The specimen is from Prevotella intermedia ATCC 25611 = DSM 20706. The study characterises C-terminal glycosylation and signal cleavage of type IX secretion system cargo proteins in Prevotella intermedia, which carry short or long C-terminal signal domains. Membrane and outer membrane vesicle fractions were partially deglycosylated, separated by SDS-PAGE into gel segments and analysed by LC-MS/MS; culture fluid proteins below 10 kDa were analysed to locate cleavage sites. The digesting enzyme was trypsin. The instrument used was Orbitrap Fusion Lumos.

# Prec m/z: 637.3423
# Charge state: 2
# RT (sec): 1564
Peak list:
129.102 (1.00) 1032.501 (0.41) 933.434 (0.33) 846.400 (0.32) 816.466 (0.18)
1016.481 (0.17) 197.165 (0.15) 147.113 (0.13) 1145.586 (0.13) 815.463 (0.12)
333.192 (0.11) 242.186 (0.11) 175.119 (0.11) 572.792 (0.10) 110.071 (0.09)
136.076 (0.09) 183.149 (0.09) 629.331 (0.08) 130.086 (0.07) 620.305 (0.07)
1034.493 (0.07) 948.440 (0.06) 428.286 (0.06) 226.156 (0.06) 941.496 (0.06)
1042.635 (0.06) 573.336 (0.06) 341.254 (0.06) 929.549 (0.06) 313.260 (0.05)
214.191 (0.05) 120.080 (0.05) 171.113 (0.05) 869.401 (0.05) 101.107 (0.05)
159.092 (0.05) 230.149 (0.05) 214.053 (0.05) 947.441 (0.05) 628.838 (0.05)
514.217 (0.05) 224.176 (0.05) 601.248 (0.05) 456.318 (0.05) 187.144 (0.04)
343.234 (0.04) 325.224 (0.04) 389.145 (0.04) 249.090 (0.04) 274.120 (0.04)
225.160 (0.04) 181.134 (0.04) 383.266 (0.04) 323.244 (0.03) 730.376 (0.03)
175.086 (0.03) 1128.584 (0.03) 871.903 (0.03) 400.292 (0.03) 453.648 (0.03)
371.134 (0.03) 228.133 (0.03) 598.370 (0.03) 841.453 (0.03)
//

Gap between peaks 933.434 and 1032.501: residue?
The interval measures 99.067 and matches valine (V), residue mass 99.068.

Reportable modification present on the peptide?
No, none to report.

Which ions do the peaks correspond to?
{"147.113": "y1 +K", "333.192": "y2 +W", "620.305": "y5 +GTE", "846.400": "y7 +PE", "933.434": "y8 +S", "1032.501": "y9 +V", "1145.586": "y10 +I", "242.186": "b2 +KI", "341.254": "b3 +V", "428.286": "b4 +S", "941.496": "b9", "129.102": "y1-H2O", "130.086": "y1-NH3", "224.176": "b2-H2O", "225.160": "b2-NH3", "323.244": "b3-H2O", "101.107": "a1", "214.191": "a2", "313.260": "a3", "400.292": "a4", "628.838": "p-NH3++", "514.217": "internal PEGTE", "159.092": "Imm-W"}

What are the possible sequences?
1. KIVSPEGTEWK (99%)

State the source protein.
50S ribosomal protein L7/L12 (CUB97_02415, A0A2M8MB88), residues 446 to 456; the same sequence is also encoded elsewhere (other genes: 6).

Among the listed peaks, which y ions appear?
y1, y2, y5, y7, y8, y9 and y10.

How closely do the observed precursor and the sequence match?
Using the theoretical m/z of 637.3430, one obtains an error of -1.1 ppm.

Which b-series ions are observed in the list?
b2, b3, b4 and b9.